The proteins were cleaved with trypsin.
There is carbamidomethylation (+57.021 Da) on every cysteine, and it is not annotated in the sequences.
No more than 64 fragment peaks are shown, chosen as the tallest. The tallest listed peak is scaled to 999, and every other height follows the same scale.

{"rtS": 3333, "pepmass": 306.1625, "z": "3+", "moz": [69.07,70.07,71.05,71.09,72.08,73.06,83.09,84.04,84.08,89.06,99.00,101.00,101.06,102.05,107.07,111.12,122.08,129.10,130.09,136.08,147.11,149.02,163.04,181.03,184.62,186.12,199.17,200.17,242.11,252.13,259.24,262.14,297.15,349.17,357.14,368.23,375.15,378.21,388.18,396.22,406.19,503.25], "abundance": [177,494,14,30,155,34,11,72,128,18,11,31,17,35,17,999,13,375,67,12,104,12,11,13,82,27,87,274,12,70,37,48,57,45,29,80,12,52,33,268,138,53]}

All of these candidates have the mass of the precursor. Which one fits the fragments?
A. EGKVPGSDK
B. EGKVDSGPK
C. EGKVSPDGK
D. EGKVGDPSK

(A)

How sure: 99%
Assignments:
- P immonium, 70.07
- y1-H2O, 129.10
- b4-H2O, 396.22
- V immonium, 72.08
- y4, 406.19
- K-NH3 immonium, 84.08
- y1, 147.11
- E-H2O immonium, 84.04
- y5++, 252.13
- y1-NH3, 130.09
- b3-H2O, 297.15
- y5, 503.25
- y2, 262.14
- y3, 349.17
- a1, 102.05
- y4-H2O, 388.18
- internal PGSD, 357.14
- internal PGS, 242.11